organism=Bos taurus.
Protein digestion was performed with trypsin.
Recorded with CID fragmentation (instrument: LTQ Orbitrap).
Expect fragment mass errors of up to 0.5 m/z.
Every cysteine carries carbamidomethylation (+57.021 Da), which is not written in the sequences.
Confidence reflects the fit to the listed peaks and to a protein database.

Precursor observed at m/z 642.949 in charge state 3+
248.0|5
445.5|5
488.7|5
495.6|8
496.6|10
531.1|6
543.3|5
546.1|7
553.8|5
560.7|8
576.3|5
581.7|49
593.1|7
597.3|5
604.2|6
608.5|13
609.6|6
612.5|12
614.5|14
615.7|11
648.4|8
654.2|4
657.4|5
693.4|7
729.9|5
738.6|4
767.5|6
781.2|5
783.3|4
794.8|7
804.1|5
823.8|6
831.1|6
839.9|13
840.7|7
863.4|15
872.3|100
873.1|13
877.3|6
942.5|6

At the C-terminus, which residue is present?
That is arginine (R).

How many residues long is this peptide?
Residues: 17.

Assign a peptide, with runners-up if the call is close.
SPPGLCNM(+15.99)YQDGHHAAR
Reliability: 98%

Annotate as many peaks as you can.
{"648.4": "y6", "738.6": "y12²⁺", "872.3": "y15²⁺", "581.7": "y15³⁺", "612.5": "b6"}

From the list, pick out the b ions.
b6.